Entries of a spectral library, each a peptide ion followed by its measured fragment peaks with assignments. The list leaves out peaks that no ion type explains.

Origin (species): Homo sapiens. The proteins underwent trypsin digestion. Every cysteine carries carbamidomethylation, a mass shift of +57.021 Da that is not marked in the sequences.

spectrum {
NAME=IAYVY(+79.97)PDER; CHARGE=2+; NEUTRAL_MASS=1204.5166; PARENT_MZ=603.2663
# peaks
m=516.240 h=999 "y(4)", m=546.719 h=480 "y(8)++", m=429.676 h=478 "y(6)++", m=1021.400 h=326 "y(7)", m=511.205 h=321 "y(7)++", m=1092.433 h=272 "y(8)", m=787.340 h=269 "b(6)", m=759.265 h=254 "y(5)", m=858.337 h=221 "y(6)", m=348.191 h=163 "b(3)"
}
ID confidence: very high